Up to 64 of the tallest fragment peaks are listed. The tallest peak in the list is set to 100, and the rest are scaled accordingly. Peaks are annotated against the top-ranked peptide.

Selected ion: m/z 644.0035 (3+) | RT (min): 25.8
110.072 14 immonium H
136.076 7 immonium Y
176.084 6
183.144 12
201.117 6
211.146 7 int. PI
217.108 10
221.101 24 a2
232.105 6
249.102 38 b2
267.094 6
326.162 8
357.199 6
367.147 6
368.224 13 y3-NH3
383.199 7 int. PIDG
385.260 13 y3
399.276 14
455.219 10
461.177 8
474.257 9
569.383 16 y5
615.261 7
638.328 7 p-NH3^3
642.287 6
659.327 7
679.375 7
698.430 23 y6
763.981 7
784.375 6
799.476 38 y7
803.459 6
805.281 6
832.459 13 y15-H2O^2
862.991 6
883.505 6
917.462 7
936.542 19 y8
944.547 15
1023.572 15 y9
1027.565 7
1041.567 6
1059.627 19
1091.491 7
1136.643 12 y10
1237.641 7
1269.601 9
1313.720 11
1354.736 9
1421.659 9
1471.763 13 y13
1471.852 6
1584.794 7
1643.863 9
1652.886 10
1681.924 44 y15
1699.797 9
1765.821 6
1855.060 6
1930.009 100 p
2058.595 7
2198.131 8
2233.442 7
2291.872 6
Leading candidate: [Gln->pyro-Glu]-QHPIDGYLSHTELAPLR
ID confidence: 99%
PTMs: cyclisation to pyroglutamate on the N-terminus; Elemental formula: C87H132N24O26; Theoretical neutral mass: 1928.9745 Da; Bonds covered: 9 of 16; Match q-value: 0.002; Protein's organism: Homo sapiens; Neutral mass: 1928.989 Da

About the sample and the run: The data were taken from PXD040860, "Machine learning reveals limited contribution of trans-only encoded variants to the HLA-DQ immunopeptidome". Sample: Homo sapiens. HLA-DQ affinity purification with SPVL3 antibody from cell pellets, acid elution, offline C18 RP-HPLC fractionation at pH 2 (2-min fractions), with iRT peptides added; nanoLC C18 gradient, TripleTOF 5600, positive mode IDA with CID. Conditions of this sample: run type: fraction series; strain: IHW09063; material: HLA-homozygous B lymphoblastoid cells; medium: RPMI with 15% fetal bovine serum and sodium pyruvate; extract: HLA-DQ-bound peptides (SPVL3 antibody affinity eluate); fraction: RP-HPLC fraction 22. Which protease was used? None; the peptides were measured undigested. Run on TripleTOF 5600.